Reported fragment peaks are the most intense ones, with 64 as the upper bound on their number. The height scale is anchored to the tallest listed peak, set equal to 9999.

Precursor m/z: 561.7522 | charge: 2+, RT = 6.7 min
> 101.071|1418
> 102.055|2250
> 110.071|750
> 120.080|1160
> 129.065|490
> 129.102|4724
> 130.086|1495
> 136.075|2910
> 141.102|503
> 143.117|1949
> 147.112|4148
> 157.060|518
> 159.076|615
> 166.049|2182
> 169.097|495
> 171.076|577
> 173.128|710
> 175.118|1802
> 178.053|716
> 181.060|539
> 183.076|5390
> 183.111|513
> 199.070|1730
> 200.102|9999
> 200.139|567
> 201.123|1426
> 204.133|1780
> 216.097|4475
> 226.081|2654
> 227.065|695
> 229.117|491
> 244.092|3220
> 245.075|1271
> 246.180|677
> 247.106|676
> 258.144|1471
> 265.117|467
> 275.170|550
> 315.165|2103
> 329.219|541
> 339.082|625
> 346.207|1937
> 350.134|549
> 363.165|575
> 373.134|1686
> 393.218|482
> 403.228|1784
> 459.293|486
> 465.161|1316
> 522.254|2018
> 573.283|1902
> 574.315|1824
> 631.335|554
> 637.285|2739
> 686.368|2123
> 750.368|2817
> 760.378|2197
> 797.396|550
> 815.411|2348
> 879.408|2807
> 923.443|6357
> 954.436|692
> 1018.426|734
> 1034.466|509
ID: NEELDEM[Oxidation]VK (confident, 99%)
Mods: oxidation on M7
Formula: C45H75N11O20S
Monoisotopic mass: 1121.4911 Da
Error: -1.1 ppm
Matched intensity: 40%
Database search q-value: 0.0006
Source protein: DOCK family protein (docB, Q55BQ8)
Protein's organism: Dictyostelium discoideum
Ion assignments: y1 147.112, y2 246.180, y3 393.218, y4 522.254, y5 637.285, y6 750.368, y7 879.408, b2 244.092, b3 373.134, y1-H2O 129.102, y1-NH3 130.086, y3-CH4SO 329.219, y5-CH4SO 573.283, y6-CH4SO 686.368, y7-CH4SO 815.411, b2-H2O 226.081, b2-NH3 227.065, a2 216.097, E immonium 102.055

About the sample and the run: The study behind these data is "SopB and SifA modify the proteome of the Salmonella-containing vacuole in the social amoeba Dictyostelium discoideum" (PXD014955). The study's record names Dictyostelium discoideum and Salmonella enterica subsp. enterica serovar Typhimurium str. 14028S. The sample: fraction: gel slice 2. Cleaved with trypsin. Setup: Q Exactive, HCD.